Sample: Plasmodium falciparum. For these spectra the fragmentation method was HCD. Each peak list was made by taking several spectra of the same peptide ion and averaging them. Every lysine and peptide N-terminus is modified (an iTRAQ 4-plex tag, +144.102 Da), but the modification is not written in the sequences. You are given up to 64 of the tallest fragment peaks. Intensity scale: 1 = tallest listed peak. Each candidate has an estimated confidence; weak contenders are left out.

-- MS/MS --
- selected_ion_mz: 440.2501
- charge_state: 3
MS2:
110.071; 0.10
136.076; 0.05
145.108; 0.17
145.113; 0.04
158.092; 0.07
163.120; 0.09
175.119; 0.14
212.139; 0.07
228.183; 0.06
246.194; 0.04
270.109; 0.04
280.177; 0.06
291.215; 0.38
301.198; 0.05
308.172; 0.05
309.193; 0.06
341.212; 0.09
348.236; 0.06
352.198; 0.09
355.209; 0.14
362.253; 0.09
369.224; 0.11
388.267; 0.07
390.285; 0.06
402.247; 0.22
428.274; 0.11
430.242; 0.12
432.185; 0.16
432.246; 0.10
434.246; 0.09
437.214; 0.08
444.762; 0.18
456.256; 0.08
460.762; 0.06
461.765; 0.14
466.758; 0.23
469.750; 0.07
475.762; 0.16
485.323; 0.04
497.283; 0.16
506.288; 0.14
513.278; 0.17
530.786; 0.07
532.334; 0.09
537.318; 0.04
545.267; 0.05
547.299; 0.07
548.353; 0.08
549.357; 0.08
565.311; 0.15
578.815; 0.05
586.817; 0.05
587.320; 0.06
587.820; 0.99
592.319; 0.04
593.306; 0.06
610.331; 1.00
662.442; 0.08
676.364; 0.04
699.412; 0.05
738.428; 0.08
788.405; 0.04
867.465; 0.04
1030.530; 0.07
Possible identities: {"YEKPGSPPR": "99%"}
Modifications: only the fixed ones | Molecular formula: C54[13C]6H95N15[15N]2O16 | Bond coverage: 7 of 8 | Stretches of unproven order: none
Peak identities: 136.076 = Y immonium; 145.108 = cleaved tag; 158.092 = y1-NH3+; 175.119 = y1+; 280.177 = a1+; 308.172 = b1+; 352.198 = y3-NH3+; 355.209 = b3++; 369.224 = y3+; 432.246 = b5++; 434.246 = precursor-H2O+++; 437.214 = b2+; 456.256 = y4+; 466.758 = b6-H2O++; 475.762 = b6++; 497.283 = y8-H2O++; 506.288 = y8++; 513.278 = y5+; 592.319 = y6-H2O+; 593.306 = y6-NH3+; 610.331 = y6+